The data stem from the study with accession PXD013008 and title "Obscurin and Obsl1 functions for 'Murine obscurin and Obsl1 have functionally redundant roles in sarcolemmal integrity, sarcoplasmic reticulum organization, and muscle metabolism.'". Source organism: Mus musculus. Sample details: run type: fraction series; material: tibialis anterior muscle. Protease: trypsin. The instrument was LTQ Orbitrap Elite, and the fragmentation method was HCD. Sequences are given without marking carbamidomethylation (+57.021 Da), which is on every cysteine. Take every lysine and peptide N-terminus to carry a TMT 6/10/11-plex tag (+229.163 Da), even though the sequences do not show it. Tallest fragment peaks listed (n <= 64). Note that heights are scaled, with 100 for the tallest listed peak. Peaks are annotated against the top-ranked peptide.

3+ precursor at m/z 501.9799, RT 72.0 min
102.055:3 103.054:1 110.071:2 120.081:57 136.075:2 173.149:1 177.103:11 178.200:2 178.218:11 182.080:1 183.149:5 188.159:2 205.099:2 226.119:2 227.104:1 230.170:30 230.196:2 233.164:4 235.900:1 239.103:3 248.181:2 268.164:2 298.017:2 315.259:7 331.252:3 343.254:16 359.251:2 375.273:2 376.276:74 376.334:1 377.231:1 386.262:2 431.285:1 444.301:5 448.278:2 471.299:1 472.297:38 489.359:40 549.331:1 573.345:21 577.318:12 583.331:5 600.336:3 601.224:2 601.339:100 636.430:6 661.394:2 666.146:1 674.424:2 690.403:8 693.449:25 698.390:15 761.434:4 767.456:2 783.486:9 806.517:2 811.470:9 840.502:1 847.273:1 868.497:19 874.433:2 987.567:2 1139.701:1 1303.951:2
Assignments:
ion	m/z
y(1) +K	376.276
y(2) +I	489.359
y(3) +F	636.430
y(4) +G	693.449
b(1) +L	343.254
b(2) +E	472.297
b(3) +E	601.339
b(4) +P	698.390
b(5) +L	811.470
b(6) +G	868.497
y(1)-NH3	359.251
b(3)-H2O	583.331
a(1)	315.259
a(2)	444.301
a(3)	573.345
a(5)	783.486
a(6)	840.502
int(GF-CO)	177.103
int(GF)	205.099
int(EP)	227.104
int(PLG)	268.164
immonium E	102.055
immonium F	120.081
intact tag	230.170
First choice: LEEPLGFIK
Match confidence: 99%
Could also be: none close
Chemical formula: C66[13C]8H120N12[15N]2O18
Precursor mass error: +4.3 ppm
Share of listed intensity explained: 83%
Residues whose order the peaks leave open: none